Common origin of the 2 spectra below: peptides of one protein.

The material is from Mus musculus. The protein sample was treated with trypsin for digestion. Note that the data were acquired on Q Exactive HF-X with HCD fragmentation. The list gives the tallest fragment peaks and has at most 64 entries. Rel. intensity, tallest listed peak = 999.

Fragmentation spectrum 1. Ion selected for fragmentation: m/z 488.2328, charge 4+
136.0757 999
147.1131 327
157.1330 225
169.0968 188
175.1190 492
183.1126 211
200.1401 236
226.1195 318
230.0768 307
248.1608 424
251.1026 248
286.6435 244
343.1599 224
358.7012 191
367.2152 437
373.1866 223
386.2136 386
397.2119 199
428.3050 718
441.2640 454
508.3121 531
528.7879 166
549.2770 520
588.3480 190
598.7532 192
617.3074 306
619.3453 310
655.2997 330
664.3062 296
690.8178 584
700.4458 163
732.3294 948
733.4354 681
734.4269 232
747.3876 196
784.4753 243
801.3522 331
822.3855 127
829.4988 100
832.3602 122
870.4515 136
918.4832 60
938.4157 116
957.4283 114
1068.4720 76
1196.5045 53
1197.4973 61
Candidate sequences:
  GALNDVALEEHHDYPNR	99%
Labelled peaks: 175.12 (y1 +R) | 386.21 (y3 +PN) | 549.28 (y4 +Y) | 664.31 (y5 +D) | 801.35 (y6 +H) | 938.42 (y7 +H) | 1196.50 (y9 +EE) | 598.75 (y9^2+) | 655.30 (y10^2+ +L) | 690.82 (y11^2+ +A) | 822.39 (b15-H2O^2+) | 343.16 (internal-LND) | 136.08 (Y immonium) | 1197.50 (y9 13C)

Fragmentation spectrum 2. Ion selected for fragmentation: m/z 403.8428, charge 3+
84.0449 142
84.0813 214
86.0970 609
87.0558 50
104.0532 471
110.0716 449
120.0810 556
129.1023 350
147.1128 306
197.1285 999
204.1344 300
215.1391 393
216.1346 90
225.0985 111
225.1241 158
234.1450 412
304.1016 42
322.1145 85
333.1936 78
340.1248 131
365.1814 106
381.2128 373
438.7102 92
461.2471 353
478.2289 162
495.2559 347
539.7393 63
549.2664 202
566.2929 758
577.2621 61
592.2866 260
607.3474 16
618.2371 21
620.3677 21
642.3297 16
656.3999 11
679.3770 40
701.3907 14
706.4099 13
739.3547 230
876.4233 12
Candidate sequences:
  MDSHFMGAASR	99%
Labelled peaks: 461.25 (y5) | 592.29 (y6 +M) | 739.35 (y7 +F) | 876.42 (y8 +H) | 438.71 (y8^2+) | 539.74 (y10^2+ +DS) | 618.24 (b5) | 322.11 (internal-DSH-H2O) | 340.12 (internal-DSH) | 104.05 (M immonium) | 110.07 (H immonium) | 120.08 (F immonium)
Probable second peptide in the scan: ELANFSK (2+), giving 147.11 (y1) | 234.15 (y2) | 381.21 (y3) | 495.26 (y4) | 566.29 (y5) | 679.38 (y6)

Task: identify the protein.
Methylcytosine dioxygenase TET2 (Tet2, Q4JK59).